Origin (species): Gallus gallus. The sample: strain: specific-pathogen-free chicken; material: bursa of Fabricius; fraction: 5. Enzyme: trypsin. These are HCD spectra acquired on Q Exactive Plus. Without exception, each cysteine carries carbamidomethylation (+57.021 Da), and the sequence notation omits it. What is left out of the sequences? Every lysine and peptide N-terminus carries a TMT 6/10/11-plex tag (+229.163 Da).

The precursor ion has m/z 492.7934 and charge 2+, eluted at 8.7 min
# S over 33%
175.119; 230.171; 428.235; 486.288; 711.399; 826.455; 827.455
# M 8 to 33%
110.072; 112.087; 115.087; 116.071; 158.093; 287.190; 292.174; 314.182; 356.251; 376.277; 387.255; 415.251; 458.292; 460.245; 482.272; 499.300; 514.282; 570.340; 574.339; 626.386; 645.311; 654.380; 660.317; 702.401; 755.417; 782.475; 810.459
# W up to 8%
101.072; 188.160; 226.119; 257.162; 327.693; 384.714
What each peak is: y1 +R = 175.119, y5 = 499.300, y6 +A = 570.340, b1 +G = 287.190, b2 +Q = 415.251, b3 +A = 486.288, b5 +PA = 654.380, b6 +G = 711.399, y1-NH3 = 158.093, y2-NH3 = 257.162, y3-NH3 = 314.182, y5-NH3 = 482.272, a2 = 387.255, a3 = 458.292, a5 = 626.386, PAG internal = 226.119, imm. Q = 101.072, imm. R-NH3 = 112.087, cleaved tag = 230.171
Best match: GQAPAGVR
Confidence in the match: secure, 99%
Calculated mass: 983.5715 Da | Share of listed intensity explained: 50% | Cleavages seen: 6 of 7